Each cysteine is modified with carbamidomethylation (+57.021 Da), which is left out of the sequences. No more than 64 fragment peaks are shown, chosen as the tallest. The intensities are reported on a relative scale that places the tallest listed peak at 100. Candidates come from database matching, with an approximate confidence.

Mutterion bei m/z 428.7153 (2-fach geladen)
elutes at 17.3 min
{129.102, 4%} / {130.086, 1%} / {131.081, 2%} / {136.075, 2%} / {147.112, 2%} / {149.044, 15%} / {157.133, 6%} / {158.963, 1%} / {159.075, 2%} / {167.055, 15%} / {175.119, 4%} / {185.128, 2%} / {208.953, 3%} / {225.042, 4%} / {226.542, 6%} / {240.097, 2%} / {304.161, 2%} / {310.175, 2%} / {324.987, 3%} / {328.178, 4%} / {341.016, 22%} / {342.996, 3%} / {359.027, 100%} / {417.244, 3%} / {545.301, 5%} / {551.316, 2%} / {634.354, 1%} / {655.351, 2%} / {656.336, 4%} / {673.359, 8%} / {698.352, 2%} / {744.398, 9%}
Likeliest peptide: GTM[Oxidation]LQYK (0.90)
Elemental formula: C37H61N9O12S
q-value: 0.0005
Residues whose order the peaks leave open: G1-T2, L4-Q5
Fragment matches: y1-H2O 129.102, y2 310.175, y1 147.112, a2 131.081, y4 551.316, b2 159.075, immonium Y 136.075, y5 698.352, y1-NH3 130.086, y5-CH4SO 634.354
Likely also present: LAQQLER/2 at m/z 429.25, with y1 175.119, b2 185.128, y2 304.161, y3 417.244, y4 545.301, y5 673.359, y6 744.398

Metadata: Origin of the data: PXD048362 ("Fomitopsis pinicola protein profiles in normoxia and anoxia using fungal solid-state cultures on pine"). The material is from Fomitopsis pinicola. Proteins were subjected to digestion with trypsin. Data were collected on Orbitrap Exploris 480.